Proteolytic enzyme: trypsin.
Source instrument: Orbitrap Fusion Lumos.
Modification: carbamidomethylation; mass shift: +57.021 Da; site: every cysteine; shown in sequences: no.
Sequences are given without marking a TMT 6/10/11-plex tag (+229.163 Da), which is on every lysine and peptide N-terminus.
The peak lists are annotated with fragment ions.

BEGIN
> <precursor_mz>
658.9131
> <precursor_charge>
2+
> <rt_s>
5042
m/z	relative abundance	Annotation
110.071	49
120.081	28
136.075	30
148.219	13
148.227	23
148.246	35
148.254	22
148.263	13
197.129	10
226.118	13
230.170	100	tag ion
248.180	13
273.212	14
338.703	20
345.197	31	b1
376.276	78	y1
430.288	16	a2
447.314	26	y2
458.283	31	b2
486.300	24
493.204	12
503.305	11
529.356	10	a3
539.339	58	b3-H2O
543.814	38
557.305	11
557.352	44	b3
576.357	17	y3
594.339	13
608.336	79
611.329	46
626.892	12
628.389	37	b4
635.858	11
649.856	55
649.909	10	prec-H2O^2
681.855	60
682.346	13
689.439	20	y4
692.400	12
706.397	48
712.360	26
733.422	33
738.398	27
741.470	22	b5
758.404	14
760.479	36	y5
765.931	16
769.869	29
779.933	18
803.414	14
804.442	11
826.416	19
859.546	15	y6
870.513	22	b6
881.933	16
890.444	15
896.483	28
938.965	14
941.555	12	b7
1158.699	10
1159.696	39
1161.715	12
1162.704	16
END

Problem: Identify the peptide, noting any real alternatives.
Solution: DLVAIEAK (99%)

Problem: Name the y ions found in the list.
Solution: y1, y2, y3, y4, y5 and y6.